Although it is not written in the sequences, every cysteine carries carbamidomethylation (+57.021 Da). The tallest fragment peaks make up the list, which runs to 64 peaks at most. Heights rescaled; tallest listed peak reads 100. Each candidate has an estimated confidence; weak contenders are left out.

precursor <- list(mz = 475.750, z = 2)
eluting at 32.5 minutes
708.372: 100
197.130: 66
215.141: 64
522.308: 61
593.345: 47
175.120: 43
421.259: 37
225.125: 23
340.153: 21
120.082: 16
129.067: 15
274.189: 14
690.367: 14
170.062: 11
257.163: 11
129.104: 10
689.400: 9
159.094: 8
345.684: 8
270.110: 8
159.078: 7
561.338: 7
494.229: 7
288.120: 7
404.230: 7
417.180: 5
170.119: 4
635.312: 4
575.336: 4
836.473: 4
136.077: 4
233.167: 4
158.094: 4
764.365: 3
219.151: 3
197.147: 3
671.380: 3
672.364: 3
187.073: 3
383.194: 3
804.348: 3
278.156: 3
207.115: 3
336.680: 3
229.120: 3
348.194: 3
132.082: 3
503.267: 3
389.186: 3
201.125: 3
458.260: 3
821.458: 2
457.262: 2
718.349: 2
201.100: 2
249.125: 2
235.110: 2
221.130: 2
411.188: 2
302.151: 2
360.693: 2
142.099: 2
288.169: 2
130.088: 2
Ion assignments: 120.082 -> Imm-F, 158.094 -> y1-NH3+, 159.078 -> int DA-CO, 175.120 -> y1+, 187.073 -> int DA, 201.125 -> int ID-CO, 215.141 -> a2+, 221.130 -> int TF-CO, 225.125 -> b2-H2O+, 229.120 -> int ID, 249.125 -> int TF, 257.163 -> y2-NH3+, 270.110 -> int DAT-H2O, 274.189 -> y2+, 288.120 -> int DAT, 288.169 -> y5-H2O++, 340.153 -> b3-H2O+, 345.684 -> y6-H2O++, 348.194 -> int TFV, 404.230 -> y3-NH3+, 411.188 -> b4-H2O+, 421.259 -> y3+, 522.308 -> y4+, 575.336 -> y5-H2O+, 593.345 -> y5+, 690.367 -> y6-H2O+, 708.372 -> y6+, 821.458 -> y7+
Plausible peptides:
1) Q[Deamidated]IDATFVR (very likely)
Mods: deamidation on Q1
Formula: C42H67N11O14
Cleavages seen: 7 of 7
From protein: Protein phosphatase 1 regulatory subunit 7 (PPP1R7, Q15435)
Location: 352-359
Taxon: Homo sapiens
Measured neutral mass: 949.485 Da

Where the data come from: Sample species: Homo sapiens. The proteins underwent trypsin digestion. Peptides were fragmented with HCD.